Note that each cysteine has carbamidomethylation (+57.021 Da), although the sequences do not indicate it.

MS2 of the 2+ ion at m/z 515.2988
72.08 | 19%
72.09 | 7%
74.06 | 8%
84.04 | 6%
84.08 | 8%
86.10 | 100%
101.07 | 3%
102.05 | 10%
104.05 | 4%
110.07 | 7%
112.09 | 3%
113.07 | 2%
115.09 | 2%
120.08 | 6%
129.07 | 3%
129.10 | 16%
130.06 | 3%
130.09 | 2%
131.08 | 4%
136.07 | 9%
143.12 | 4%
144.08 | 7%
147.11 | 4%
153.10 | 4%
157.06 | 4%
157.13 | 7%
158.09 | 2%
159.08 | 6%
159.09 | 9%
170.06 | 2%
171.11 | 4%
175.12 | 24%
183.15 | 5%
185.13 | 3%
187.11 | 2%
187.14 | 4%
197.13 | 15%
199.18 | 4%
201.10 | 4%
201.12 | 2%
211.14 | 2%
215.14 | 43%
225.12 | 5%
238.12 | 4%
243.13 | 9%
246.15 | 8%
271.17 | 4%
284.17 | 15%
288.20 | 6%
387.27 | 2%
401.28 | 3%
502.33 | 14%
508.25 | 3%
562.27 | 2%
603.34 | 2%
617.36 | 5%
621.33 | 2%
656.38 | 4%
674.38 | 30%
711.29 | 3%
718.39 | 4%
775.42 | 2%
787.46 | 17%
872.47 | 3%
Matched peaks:
175.12  y1 +R
288.20  y2 +L
401.28  y3 +L
502.33  y4 +T
617.36  y5 +D
674.38  y6 +G
787.46  y7 +L
243.13  b2 +EL
158.09  y1-NH3
271.17  y2-NH3
225.12  b2-H2O
102.05  a1
215.14  a2
143.12  int LG-CO
171.11  int LG
74.06  imm. T
84.04  imm. E-H2O
86.10  imm. L/I
112.09  imm. R-NH3
Top candidate: ELLGDTLLR, 99%
Mods: none
Chemical formula: C45H80N12O15
Calculated mass: 1028.5866 Da
Explained intensity: 56%
Bonds covered: 7 of 8
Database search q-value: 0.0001
Source protein: Ribonuclease D (rnd, A0A0K2GC38)
Location: 364-372
Species: Nitrospira moscoviensis
Residues the ladder does not order: E1-L2

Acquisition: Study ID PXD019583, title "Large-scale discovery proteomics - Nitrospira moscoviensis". Sample species: Nitrospira moscoviensis. Sample details: run type: fraction series; strain: M-1; genome: NZ_CP011801.1; material: cells; medium: NOB mineral salts medium with nitrite; setting: membrane bioreactor, steady state; extract: soluble protein fraction, high pH reversed-phase fractionated; fraction: high pH fraction 4. Enzyme used for proteolysis: trypsin. Instrument | Q Exactive.